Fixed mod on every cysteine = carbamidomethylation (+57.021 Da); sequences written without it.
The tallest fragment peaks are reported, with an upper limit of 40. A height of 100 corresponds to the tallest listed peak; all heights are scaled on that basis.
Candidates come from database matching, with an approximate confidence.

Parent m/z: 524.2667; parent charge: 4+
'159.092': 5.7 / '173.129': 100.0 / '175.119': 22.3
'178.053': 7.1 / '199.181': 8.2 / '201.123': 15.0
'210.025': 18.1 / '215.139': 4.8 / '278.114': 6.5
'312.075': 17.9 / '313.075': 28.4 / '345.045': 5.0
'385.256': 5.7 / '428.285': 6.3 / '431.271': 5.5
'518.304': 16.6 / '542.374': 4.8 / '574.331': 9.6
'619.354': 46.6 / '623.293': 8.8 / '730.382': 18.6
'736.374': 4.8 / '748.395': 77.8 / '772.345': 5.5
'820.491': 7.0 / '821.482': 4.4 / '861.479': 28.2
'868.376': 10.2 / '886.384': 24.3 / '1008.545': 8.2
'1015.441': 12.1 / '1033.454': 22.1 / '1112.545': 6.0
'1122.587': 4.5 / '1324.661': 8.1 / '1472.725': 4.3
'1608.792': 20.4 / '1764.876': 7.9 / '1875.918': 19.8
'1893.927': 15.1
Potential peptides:
- SLEGVHFAMNFLETSQKR (prob. 99%)
Mods: none
Elemental formula: C92H144N26O28S
Mass error: +0.6 ppm
Backbone bonds with an ion: 13 of 17
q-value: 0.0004
Protein match: glutamate synthase (NADH) (NEMVEDRAFT_v1g168875, A7SC78)
Position in protein: 1541-1558
Precursor neutral mass: 2093.038 Da
Order taken from the database: S1-L2, G4-V5, A8-M9, Q16-K17
Peak labels:
a2 173.129
y1 175.119
b2 201.123
y3 431.271
y4 518.304
y5 619.354
y6-H2O 730.382
y12^2 736.374
y6 748.395
y7 861.479
y8 1008.545
y9 1122.587
y11 1324.661
y13 1608.792
y15 1764.876
y16-H2O 1875.918
y16 1893.927

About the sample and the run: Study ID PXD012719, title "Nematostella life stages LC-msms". This sample is of Nematostella vectensis origin. Proteins were cut into peptides with trypsin. Instrument for these spectra: Q Exactive. Charge deconvolution was applied to those fragments whose charge was readable.